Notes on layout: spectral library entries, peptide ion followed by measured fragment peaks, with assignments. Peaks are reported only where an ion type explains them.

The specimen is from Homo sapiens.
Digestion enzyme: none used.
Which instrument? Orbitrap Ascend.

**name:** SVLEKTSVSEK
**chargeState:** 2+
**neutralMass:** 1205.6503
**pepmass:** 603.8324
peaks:
129.1023(25)(y1-18) 130.0863(15)(y1-17) 147.1131(19)(y1)
159.1130(107)(a2) 187.1080(34)(b2) 300.1926(20)(b3)
363.1877(21)(y3) 429.2347(11)(b4) 549.2887(19)(y5)
650.3365(54)(y6) 778.4307(90)(y7) 889.4673(10)(y8-18)
907.4742(122)(y8) 1020.5583(339)(y9) 1119.6270(27)(y10)
1206.6584(1000)(p)
Probability: 99%

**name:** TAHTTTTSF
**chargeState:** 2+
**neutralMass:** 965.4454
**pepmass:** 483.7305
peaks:
110.0713(187)(imm H) 120.0809(1000)(imm F) 145.0973(188)(a2)
166.0866(877)(y1) 235.1072(92)(y2-18) 253.1187(589)(y2)
310.1520(198)(b3) 411.1993(146)(b4) 494.2348(112)(b5-18)
512.2473(114)(b5) 595.2849(229)(b6-18) 613.2933(135)(b6)
696.3325(317)(b7-18) 714.3439(105)(b7) 783.3635(364)(b8-18)
801.3759(112)(b8)
Probability: 99%